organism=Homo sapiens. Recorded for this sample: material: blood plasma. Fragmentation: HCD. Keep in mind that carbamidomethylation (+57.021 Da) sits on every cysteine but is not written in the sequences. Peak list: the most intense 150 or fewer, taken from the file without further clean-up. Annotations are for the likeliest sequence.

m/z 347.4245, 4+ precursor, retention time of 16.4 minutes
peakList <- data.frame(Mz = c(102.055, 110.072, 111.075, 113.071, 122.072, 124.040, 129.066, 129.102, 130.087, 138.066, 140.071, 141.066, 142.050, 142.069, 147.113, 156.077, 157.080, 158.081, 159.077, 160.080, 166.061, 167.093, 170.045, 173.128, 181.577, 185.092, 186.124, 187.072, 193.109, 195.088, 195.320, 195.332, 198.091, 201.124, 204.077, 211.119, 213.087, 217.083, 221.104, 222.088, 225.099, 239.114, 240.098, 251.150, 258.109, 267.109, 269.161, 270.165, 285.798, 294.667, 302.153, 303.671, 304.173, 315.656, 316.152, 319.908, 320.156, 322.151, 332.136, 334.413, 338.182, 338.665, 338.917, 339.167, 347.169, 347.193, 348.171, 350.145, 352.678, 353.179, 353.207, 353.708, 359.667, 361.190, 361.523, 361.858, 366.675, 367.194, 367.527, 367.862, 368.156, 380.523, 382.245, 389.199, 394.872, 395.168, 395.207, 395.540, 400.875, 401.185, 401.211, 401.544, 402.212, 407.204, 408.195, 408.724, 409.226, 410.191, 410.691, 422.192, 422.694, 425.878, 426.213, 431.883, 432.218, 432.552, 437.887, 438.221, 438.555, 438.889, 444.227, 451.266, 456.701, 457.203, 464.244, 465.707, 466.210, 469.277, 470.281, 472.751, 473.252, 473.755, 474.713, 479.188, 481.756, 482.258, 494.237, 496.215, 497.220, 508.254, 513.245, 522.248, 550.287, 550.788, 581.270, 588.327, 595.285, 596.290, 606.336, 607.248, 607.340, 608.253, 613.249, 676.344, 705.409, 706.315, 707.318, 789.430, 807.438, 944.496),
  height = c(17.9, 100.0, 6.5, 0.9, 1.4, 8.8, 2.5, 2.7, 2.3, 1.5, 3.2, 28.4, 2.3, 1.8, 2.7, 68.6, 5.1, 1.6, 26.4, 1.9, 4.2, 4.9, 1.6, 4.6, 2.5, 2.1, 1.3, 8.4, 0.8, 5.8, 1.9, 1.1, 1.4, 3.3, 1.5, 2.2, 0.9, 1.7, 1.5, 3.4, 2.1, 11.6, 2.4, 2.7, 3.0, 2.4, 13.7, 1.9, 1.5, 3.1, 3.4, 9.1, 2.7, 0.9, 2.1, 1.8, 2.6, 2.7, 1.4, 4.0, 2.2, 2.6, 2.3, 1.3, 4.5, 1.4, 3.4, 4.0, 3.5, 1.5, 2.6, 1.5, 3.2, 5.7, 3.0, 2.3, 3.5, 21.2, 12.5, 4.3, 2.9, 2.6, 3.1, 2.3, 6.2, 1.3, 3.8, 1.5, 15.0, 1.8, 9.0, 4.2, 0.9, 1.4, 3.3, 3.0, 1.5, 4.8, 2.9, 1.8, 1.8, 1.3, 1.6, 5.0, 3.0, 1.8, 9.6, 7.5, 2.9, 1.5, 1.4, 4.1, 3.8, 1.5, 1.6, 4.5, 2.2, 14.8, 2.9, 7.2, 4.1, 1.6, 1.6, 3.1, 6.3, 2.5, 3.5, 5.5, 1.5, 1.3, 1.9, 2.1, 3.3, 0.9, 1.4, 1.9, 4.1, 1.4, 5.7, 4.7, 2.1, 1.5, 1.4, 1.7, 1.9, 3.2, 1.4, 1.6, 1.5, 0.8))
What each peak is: [(156.08, "y1 +H"), (269.16, "y2 +L"), (382.25, "y3 +I"), (469.28, "y4 +S"), (606.34, "y5 +H"), (303.67, "y5^2"), (705.41, "y6 +V"), (353.21, "y6^2"), (481.76, "y8^2 +EQ"), (550.29, "y9^2 +H"), (367.19, "y9^3"), (400.88, "y10^3 +T"), (187.07, "b2 +GE"), (138.07, "y1-H2O"), (251.15, "y2-H2O"), (451.27, "y4-H2O"), (588.33, "y5-H2O"), (294.67, "y5-H2O^2"), (408.72, "y7-NH3^2"), (944.50, "y8-H2O"), (472.75, "y8-H2O^2"), (159.08, "a2"), (173.13, "internal SI-CO"), (201.12, "internal SI"), (211.12, "internal TH-CO"), (221.10, "internal TH-H2O"), (225.10, "internal HS"), (239.11, "internal TH"), (240.10, "internal EQ-H2O"), (258.11, "internal EQ"), (267.11, "internal HE"), (338.18, "internal HSI"), (350.15, "internal ETH-H2O"), (368.16, "internal ETH"), (395.17, "internal HEQ"), (494.24, "internal HEQV"), (496.22, "internal THEQ"), (102.06, "imm E"), (110.07, "imm H"), (111.08, "imm H M+1"), (157.08, "y1 M+1"), (158.08, "y1 M+2"), (160.08, "a2 M+1"), (270.17, "y2 M+1"), (304.17, "y5^2 M+1"), (353.71, "y6^2 M+1"), (367.53, "y9^3 M+1"), (367.86, "y9^3 M+2"), (401.21, "y10^3 M+1"), (401.54, "y10^3 M+2"), (409.23, "y7-NH3^2 M+1"), (470.28, "y4 M+1"), (473.25, "y8-H2O^2 M+1"), (473.76, "y8-H2O^2 M+2"), (482.26, "y8^2 M+1"), (497.22, "internal THEQ M+1"), (550.79, "y9^2 M+1"), (607.34, "y5 M+1")]
Assignment: GETHEQVHSILH (prob. 0.99)
Elemental formula: C59H91N19O20 | Calculated monoisotopic mass: 1385.6688 Da | From protein: Heparin cofactor 2 (SERPIND1, P05546) | Taxon: Homo sapiens | Neutral mass: 1385.669 Da